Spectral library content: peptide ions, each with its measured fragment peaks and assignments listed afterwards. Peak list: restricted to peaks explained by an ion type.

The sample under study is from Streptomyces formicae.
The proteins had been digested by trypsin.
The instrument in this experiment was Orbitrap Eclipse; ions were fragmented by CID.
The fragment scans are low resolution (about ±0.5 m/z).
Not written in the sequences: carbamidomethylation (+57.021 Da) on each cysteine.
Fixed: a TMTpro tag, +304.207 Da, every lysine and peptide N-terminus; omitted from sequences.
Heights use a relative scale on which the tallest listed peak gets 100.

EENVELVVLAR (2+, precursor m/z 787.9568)
moz 434.25 y 51 annotation b1+,
moz 458.24 y 20 annotation y4+,
moz 563.28 y 42 annotation b2+,
moz 670.45 y 39 annotation y6+,
moz 671.52 y 18 annotation y6+ 13C,
moz 677.32 y 25 annotation b3+,
moz 776.48 y 31 annotation b4+,
moz 779.09 y 100 annotation precursor-H2O++,
moz 799.39 y 23 annotation y7+,
moz 905.45 y 82 annotation b5+,
moz 1012.55 y 50 annotation y9+,
moz 1018.53 y 67 annotation b6+,
moz 1117.61 y 88 annotation b7+,
moz 1141.63 y 87 annotation y10+,
moz 1216.65 y 56 annotation b8+,
moz 1329.91 y 19 annotation b9+,
moz 1400.78 y 31 annotation b10+
Confidence: 0.99

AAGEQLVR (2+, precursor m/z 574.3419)
moz 175.11 y 14 annotation y1+,
moz 376.31 y 33 annotation b1+,
moz 387.31 y 15 annotation y3+,
moz 447.32 y 22 annotation b2+,
moz 504.23 y 13 annotation b3+,
moz 515.32 y 100 annotation y4+,
moz 516.33 y 13 annotation y4+ 13C,
moz 565.31 y 44 annotation precursor-H2O++,
moz 633.34 y 100 annotation b4+,
moz 701.45 y 12 annotation y6+,
moz 761.50 y 74 annotation b5+,
moz 772.42 y 55 annotation y7+,
moz 773.38 y 19 annotation y7+ 13C,
moz 874.50 y 54 annotation b6+,
moz 973.50 y 89 annotation b7+
Confidence: 0.99